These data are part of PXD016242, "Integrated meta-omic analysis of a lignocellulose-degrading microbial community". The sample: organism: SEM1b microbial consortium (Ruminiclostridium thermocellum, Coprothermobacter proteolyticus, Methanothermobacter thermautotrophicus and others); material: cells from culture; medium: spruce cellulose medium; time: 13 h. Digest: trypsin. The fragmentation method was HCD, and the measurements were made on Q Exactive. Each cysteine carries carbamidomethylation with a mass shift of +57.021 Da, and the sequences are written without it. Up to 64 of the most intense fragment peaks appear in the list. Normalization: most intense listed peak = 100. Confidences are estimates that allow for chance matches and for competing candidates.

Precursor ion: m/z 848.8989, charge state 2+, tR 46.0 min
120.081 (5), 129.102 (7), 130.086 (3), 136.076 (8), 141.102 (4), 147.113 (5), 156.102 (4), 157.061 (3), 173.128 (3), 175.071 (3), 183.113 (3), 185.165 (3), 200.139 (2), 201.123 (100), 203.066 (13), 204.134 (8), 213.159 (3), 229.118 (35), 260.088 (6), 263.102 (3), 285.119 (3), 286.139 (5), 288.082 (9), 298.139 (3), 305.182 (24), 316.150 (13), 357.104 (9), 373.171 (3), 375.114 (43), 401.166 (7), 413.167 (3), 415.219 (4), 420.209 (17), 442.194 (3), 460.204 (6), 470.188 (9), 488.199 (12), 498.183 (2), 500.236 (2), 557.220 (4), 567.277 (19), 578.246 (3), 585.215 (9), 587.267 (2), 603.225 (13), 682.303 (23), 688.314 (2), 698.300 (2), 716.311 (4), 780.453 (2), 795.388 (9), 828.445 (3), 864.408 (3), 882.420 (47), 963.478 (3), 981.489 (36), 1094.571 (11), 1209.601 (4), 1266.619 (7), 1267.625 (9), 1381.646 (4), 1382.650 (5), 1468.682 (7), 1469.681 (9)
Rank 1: DISDGDIVSIDFDTGK
P(correct): 99%
Modified residues: none
Monoisotopic mass: 1695.7839 Da
Error: -0.4 ppm
Matched intensity: 91%
Bonds covered: 14 of 15
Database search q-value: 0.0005
From protein: 3-isopropylmalate dehydratase small subunit (leuD, A3DHI3)
Taxon: Acetivibrio thermocellus
Stretches of unproven order: D1-I2
Peak annotations: 147.113 y1 +K; 204.134 y2 +G; 305.182 y3 +T; 420.209 y4 +D; 567.277 y5 +F; 682.303 y6 +D; 795.388 y7 +I; 882.420 y8 +S; 981.489 y9 +V; 1094.571 y10 +I; 1209.601 y11 +D; 1266.619 y12 +G; 1381.646 y13 +D; 1468.682 y14 +S; 229.118 b2 +DI; 316.150 b3 +S; 488.199 b5 +DG; 603.225 b6 +D; 716.311 b7 +I; 129.102 y1-H2O; 130.086 y1-NH3; 864.408 y8-H2O; 963.478 y9-H2O; 298.139 b3-H2O; 413.167 b4-H2O; 470.188 b5-H2O; 585.215 b6-H2O; 698.300 b7-H2O; 201.123 a2; 460.204 a5; 688.314 a7; 175.071 int. SD-CO; 185.165 int. IV-CO; 203.066 int. SD; 213.159 int. IV; 260.088 int. SDG; 263.102 int. DF; 286.139 int. GDI; 288.082 int. DGD; 373.171 int. ISDG; 375.114 int. SDGD; 401.166 int. DGDI; 415.219 int. DIVS; 120.081 imm(F); 1267.625 y12 M+1; 1382.650 y13 M+1; 1469.681 y14 M+1